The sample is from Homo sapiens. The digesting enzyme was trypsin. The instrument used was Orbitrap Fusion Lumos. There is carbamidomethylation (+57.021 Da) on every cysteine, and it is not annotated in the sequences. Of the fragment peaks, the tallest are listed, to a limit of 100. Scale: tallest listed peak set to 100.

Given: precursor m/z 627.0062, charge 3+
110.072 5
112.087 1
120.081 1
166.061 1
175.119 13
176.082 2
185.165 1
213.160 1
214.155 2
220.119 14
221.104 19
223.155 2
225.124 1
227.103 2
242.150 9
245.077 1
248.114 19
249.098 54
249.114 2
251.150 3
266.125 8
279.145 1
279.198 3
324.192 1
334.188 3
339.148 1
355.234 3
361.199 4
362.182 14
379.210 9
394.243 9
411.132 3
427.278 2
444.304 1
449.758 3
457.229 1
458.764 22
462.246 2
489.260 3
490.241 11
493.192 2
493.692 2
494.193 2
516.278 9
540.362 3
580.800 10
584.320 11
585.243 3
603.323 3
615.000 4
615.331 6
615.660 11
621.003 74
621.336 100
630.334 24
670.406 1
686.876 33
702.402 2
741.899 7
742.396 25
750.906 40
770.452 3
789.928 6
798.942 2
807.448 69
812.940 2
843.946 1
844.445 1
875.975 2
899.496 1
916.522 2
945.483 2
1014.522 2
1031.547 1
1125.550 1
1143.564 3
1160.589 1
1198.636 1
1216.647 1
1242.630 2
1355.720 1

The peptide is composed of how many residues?
The peptide is 15 residues long.

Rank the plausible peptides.
QHLQLVEDETELLRR
Conf.: very high, 99%
Could also be: n/a

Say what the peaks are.
175.119 [y1 +R]; 444.304 [y3 +LR]; 279.198 [y4^2 +L]; 394.243 [y6^2 +TE]; 916.522 [y7 +E]; 458.764 [y7^2]; 1031.547 [y8 +D]; 516.278 [y8^2]; 1160.589 [y9 +E]; 580.800 [y9^2]; 630.334 [y10^2 +V]; 686.876 [y11^2 +L]; 750.906 [y12^2 +Q]; 807.448 [y13^2 +L]; 875.975 [y14^2 +H]; 584.320 [y14^3]; 266.125 [b2 +QH]; 379.210 [b3 +L]; 427.278 [y3-NH3]; 540.362 [y4-NH3]; 770.452 [y6-NH3]; 899.496 [y7-NH3]; 449.758 [y7-H2O^2]; 1014.522 [y8-NH3]; 1143.564 [y9-NH3]; 1242.630 [y10-NH3]; 1355.720 [y11-NH3]; 741.899 [y12-H2O^2]; 742.396 [y12-NH3^2]; 798.942 [y13-NH3^2]; 248.114 [b2-H2O]; 249.098 [b2-NH3]; 361.199 [b3-H2O]; 362.182 [b3-NH3]; 489.260 [b4-H2O]; 490.241 [b4-NH3]; 603.323 [b5-NH3]; 945.483 [b8-H2O]; 843.946 [b14-H2O^2]; 844.445 [b14-NH3^2]; 621.003 [parent-H2O^3]; 621.336 [parent-NH3^3]; 185.165 [int LV-CO]; 213.160 [int LV]; 214.155 [int LQ-CO]; 223.155 [int HL-CO]; 242.150 [int LQ]; 245.077 [int ED]; 251.150 [int HL]; 355.234 [int LQL]; 457.229 [int LVED]; 110.072 [immonium H]; 112.087 [immonium R-NH3]